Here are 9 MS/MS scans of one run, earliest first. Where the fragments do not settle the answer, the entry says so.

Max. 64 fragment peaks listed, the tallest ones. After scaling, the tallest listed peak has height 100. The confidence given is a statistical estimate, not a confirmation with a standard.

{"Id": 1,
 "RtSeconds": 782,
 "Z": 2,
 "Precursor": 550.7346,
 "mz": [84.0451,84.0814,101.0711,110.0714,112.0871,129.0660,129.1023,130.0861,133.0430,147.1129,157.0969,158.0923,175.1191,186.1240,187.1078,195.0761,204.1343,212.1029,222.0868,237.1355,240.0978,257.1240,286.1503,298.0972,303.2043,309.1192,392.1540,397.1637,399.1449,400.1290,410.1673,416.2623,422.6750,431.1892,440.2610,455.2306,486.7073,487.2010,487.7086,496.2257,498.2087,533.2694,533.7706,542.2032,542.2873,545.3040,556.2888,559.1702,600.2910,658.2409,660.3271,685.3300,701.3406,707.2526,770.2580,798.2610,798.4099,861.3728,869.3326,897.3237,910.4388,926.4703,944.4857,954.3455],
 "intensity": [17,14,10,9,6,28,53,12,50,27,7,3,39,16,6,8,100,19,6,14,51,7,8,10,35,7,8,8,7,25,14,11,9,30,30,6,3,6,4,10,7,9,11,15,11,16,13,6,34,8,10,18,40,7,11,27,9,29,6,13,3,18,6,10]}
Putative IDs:
1. [Gln->pyro-Glu]-QQC[Carbamidomethyl]TC[Carbamidomethyl]HVGK: confident
Elemental formula: C43H69N15O15S2
Assigned peaks: 84.0451 (a1); 84.0814 (immonium K-17); 101.0711 (immonium Q); 110.0714 (immonium H); 129.1023 (y1-18); 130.0861 (y1-17); 133.0430 (immonium C(cam)); 147.1129 (y1); 157.0969 (internal-VG); 186.1240 (y2-18); 187.1078 (y2-17); 204.1343 (y2); 212.1029 (a2); 222.0868 (b2-18); 237.1355 (internal-HV); 240.0978 (b2); 298.0972 (internal-C[Carbamidomethyl]H); 303.2043 (y3); 397.1637 (internal-C[Carbamidomethyl]HV); 399.1449 (internal-TC[Carbamidomethyl]H); 400.1290 (b3); 422.6750 (y7-17(2+)); 431.1892 (y7(2+)); 440.2610 (y4); 486.7073 (y8-17(2+)); 600.2910 (y5); 701.3406 (y6); 798.2610 (b6); 861.3728 (y7); 954.3455 (b8)

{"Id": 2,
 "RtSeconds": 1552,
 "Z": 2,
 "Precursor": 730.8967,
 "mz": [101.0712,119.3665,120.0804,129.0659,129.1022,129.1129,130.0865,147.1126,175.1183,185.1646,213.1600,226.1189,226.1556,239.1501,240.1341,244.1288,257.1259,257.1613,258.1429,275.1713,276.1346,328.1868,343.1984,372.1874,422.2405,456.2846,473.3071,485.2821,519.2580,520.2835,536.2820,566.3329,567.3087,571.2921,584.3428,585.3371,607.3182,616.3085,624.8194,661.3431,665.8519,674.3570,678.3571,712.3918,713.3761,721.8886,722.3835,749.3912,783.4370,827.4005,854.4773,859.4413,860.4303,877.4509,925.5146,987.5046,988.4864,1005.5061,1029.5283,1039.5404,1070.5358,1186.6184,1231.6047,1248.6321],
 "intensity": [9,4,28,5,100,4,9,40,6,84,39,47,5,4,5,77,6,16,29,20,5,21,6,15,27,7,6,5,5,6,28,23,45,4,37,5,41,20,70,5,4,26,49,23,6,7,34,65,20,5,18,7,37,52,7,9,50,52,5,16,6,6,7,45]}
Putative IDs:
1. IVDKQQAAANFQK: confident
Elemental formula: C64H105N19O20
Assigned peaks: 101.0712 (immonium Q); 120.0804 (immonium F); 129.1022 (y1-18); 130.0865 (y1-17); 147.1126 (y1); 185.1646 (a2); 213.1600 (b2); 244.1288 (internal-DK); 257.1259 (internal-QQ); 257.1613 (y2-18); 258.1429 (y2-17); 275.1713 (y2); 276.1346 (internal-FQ); 328.1868 (b3); 343.1984 (internal-VDK); 372.1874 (internal-DKQ); 422.2405 (y3); 456.2846 (b4); 519.2580 (y4-17); 520.2835 (b10(2+)); 536.2820 (y4); 566.3329 (b5-18); 567.3087 (y10(2+)); 584.3428 (b5); 607.3182 (y5); 616.3085 (y11-17(2+)); 624.8194 (y11(2+)); 665.8519 (y12-17(2+)); 674.3570 (y12(2+)); 678.3571 (y6); 712.3918 (b6); 721.8886 (precursor-18(2+)); 722.3835 (precursor-17(2+)); 749.3912 (y7); 783.4370 (b7); 854.4773 (b8); 860.4303 (y8-17); 877.4509 (y8); 925.5146 (b9); 988.4864 (y9-17); 1005.5061 (y9); 1039.5404 (b10); 1186.6184 (b11); 1231.6047 (y11-17); 1248.6321 (y11)

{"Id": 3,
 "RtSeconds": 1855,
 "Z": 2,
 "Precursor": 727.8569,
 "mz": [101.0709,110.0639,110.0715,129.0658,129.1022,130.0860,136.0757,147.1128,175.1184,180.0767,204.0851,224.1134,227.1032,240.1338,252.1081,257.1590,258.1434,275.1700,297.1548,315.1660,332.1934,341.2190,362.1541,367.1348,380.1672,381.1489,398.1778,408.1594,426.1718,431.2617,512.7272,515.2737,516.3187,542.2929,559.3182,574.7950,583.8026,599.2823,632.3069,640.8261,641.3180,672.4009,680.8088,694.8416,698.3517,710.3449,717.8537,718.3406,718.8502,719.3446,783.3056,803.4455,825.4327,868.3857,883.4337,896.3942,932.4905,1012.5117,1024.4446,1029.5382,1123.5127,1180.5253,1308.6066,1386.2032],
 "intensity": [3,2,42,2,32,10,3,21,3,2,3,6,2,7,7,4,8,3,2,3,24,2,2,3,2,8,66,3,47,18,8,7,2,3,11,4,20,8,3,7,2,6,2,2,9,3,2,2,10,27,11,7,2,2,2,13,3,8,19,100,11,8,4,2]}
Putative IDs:
1. SSNHPEMIQVGQK: confident
Elemental formula: C60H99N19O21S
Assigned peaks: 101.0709 (immonium Q); 110.0715 (immonium H); 129.1022 (y1-18); 130.0860 (y1-17); 147.1128 (y1); 224.1134 (internal-NH-28); 227.1032 (internal-PE); 252.1081 (internal-NH); 257.1590 (y2-18); 258.1434 (y2-17); 275.1700 (y2); 315.1660 (y3-17); 332.1934 (y3); 341.2190 (internal-IQV); 398.1778 (a4); 408.1594 (b4-18); 426.1718 (b4); 431.2617 (y4); 512.7272 (b9(2+)); 515.2737 (y9(2+)); 542.2929 (y5-17); 559.3182 (y5); 574.7950 (y10-18(2+)); 583.8026 (y10(2+)); 599.2823 (internal-PEMIQ); 632.3069 (y11-17(2+)); 640.8261 (y11(2+)); 672.4009 (y6); 698.3517 (internal-PEMIQV); 718.8502 (precursor-18(2+)); 719.3446 (precursor-17(2+)); 783.3056 (b7); 803.4455 (y7); 896.3942 (b8); 932.4905 (y8); 1012.5117 (y9-17); 1024.4446 (b9); 1029.5382 (y9); 1123.5127 (b10); 1180.5253 (b11); 1308.6066 (b12)

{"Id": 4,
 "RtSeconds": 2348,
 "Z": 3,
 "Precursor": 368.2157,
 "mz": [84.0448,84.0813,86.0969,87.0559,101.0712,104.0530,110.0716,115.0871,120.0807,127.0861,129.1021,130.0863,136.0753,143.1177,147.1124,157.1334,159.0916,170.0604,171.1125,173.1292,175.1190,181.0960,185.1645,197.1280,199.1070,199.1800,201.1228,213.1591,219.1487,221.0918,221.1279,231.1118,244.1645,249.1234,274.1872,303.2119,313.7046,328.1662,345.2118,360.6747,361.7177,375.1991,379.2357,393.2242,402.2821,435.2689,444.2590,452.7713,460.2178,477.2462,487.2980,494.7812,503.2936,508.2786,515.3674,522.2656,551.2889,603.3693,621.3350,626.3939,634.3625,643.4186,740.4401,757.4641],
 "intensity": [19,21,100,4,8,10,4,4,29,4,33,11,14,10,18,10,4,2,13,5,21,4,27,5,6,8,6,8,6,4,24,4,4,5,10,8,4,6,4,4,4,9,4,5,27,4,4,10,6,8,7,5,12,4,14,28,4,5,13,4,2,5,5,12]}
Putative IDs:
1. PTFNQLVRK: confident
Elemental formula: C50H83N15O13
Assigned peaks: 84.0448 (immonium Q-17); 84.0813 (immonium K-17); 86.0969 (immonium L/I); 87.0559 (immonium N); 101.0712 (immonium Q); 120.0807 (immonium F); 129.1021 (y1-18); 130.0863 (y1-17); 147.1124 (y1); 171.1125 (a2); 181.0960 (b2-18); 185.1645 (internal-LV-28); 199.1070 (b2); 213.1591 (internal-LV); 221.1279 (internal-TF-28); 231.1118 (internal-TF-18); 249.1234 (internal-TF); 303.2119 (y2); 313.7046 (y5-17(2+)); 328.1662 (b3-18); 379.2357 (y6(2+)); 402.2821 (y3); 444.2590 (y7-17(2+)); 452.7713 (y7(2+)); 460.2178 (b4); 494.7812 (y8-17(2+)); 503.2936 (y8(2+)); 515.3674 (y4); 626.3939 (y5-17); 643.4186 (y5); 740.4401 (y6-17); 757.4641 (y6)

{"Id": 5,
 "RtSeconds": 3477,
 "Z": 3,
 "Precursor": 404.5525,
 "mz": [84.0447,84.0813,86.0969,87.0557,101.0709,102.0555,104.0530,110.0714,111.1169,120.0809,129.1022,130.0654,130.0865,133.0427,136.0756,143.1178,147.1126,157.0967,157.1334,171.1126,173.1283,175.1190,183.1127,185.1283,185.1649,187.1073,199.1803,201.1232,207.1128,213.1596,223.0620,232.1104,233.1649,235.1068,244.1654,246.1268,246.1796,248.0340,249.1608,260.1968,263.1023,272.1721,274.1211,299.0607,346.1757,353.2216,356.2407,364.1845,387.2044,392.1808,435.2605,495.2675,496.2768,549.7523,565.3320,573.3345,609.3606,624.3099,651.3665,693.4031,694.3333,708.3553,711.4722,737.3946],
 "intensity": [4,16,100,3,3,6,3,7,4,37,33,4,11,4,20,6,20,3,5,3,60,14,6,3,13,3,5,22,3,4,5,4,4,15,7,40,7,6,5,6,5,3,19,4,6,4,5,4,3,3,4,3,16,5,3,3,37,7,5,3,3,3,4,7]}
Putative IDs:
1. IVDFLENHPK: confident
Elemental formula: C56H86N14O16
Assigned peaks: 84.0447 (immonium E-18); 84.0813 (immonium K-17); 86.0969 (immonium L/I); 87.0557 (immonium N); 102.0555 (immonium E); 110.0714 (immonium H); 120.0809 (immonium F); 129.1022 (y1-18); 130.0865 (y1-17); 147.1126 (y1); 185.1649 (a2); 213.1596 (b2); 244.1654 (y2); 495.2675 (y4); 624.3099 (y5); 737.3946 (y6)

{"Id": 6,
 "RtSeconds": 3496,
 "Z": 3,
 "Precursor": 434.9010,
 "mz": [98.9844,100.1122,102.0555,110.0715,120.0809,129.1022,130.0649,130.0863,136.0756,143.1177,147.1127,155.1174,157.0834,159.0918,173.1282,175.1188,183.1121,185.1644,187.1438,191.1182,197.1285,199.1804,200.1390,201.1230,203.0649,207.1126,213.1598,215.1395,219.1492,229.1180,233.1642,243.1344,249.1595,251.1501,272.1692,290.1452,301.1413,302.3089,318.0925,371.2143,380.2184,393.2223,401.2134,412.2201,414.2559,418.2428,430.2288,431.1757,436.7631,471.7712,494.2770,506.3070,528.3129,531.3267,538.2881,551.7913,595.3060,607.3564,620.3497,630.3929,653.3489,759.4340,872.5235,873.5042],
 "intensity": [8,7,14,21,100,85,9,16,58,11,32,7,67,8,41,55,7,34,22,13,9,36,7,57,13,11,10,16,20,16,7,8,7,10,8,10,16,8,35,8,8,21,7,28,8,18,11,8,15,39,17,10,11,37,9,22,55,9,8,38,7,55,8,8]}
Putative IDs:
1. LSDDIEVLKDR: confident
Elemental formula: C55H95N15O21
Assigned peaks: 102.0555 (immonium E); 173.1282 (a2); 175.1188 (y1); 183.1121 (b2-18); 201.1230 (b2); 290.1452 (y2); 318.0925 (internal-SDD); 371.2143 (y6-18(2+)); 380.2184 (y6(2+)); 401.2134 (y3-17); 418.2428 (y3); 431.1757 (b4); 436.7631 (y7(2+)); 494.2770 (y8(2+)); 531.3267 (y4); 551.7913 (y9(2+)); 595.3060 (y10(2+)); 630.3929 (y5); 759.4340 (y6); 872.5235 (y7)

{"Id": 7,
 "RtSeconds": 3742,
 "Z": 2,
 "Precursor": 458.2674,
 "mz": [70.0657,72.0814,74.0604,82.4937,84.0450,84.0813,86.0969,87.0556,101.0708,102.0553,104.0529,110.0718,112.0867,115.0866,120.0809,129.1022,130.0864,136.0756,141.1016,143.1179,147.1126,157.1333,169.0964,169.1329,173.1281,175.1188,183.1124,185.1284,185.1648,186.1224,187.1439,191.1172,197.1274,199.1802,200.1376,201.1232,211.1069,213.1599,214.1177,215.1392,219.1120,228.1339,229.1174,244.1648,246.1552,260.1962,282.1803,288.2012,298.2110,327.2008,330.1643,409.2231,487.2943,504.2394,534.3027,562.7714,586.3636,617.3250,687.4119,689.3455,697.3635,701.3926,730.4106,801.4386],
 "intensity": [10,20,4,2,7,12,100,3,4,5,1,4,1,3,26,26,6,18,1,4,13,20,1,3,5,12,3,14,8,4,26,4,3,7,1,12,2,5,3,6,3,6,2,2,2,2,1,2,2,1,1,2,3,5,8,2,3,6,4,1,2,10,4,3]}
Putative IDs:
1. TIDINAIR: tentative
2. IALLEEAR as its M+1 isotope: doubtful
Different peptides fit this precursor.
Assigned peaks (top candidate): 74.0604 (a1); 86.0969 (immonium L/I); 87.0556 (immonium N); 112.0867 (immonium R-17); 175.1188 (y1); 187.1439 (a2); 197.1274 (b2-18); 215.1392 (b2); 288.2012 (y2); 330.1643 (b3); 586.3636 (y5); 701.3926 (y6)

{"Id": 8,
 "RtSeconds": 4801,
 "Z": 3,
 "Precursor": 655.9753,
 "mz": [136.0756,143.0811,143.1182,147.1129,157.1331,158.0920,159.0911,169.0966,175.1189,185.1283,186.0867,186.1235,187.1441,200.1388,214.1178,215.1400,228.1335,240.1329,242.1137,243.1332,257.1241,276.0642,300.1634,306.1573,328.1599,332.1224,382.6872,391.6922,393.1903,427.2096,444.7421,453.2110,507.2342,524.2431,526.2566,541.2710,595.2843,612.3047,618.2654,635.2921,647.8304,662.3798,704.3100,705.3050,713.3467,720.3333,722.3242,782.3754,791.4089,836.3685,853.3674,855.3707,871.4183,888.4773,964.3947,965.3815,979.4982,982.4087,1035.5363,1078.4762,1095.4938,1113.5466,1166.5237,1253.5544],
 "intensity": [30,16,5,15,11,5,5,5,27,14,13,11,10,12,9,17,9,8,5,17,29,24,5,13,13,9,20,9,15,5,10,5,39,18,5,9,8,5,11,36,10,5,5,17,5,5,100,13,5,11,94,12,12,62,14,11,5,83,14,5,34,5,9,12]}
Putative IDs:
1. AANAGGVATSALEMSQNSMR: confident
Elemental formula: C77H132N26O30S2
Assigned peaks: 143.0811 (b2); 157.1331 (internal-AL-28); 158.0920 (y1-17); 175.1189 (y1); 185.1283 (internal-AL); 186.0867 (internal-AN); 214.1178 (internal-GGV); 215.1400 (internal-LE-28); 228.1335 (internal-GVA); 243.1332 (internal-LE); 257.1241 (b3); 300.1634 (a4); 306.1573 (y2); 328.1599 (b4); 393.1903 (y3); 507.2342 (y4); 524.2431 (b7-17); 541.2710 (b7); 595.2843 (b8-17); 612.3047 (b8); 618.2654 (y5-17); 635.2921 (y5); 704.3100 (y6-18); 705.3050 (y6-17); 713.3467 (b9); 722.3242 (y6); 782.3754 (b10-18); 853.3674 (y7); 871.4183 (b11); 964.3947 (y8-18); 965.3815 (y8-17); 982.4087 (y8); 1078.4762 (y9-17); 1095.4938 (y9); 1113.5466 (b13); 1166.5237 (y10); 1253.5544 (y11)

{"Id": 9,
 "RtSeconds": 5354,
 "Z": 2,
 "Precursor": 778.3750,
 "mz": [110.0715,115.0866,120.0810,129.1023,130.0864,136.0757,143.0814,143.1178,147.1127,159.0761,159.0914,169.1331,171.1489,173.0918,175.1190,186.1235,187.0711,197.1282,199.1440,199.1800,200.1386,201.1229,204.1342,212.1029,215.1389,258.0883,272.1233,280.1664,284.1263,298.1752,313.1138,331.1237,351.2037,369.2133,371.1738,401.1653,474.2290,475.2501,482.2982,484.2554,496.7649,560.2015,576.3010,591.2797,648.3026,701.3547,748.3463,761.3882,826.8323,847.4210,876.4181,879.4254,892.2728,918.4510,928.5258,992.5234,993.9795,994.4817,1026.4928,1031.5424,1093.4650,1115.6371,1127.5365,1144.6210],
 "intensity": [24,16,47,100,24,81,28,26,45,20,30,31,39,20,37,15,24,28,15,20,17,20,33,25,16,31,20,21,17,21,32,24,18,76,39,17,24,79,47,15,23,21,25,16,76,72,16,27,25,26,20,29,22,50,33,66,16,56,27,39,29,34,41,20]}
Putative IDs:
1. AAEEYPM[Oxidation]NLGFLGK: fairly confident
Elemental formula: C70H106N16O22S
Assigned peaks: 115.0866 (a2); 120.0810 (immonium F); 129.1023 (y1-18); 130.0864 (y1-17); 136.0757 (immonium Y); 143.0814 (b2); 147.1127 (y1); 186.1235 (y2-18); 204.1342 (y2); 272.1233 (b3); 401.1653 (b4); 496.7649 (y9(2+)); 928.5258 (y9-64); 992.5234 (y9)

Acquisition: The peptides come from proteins digested with trypsin.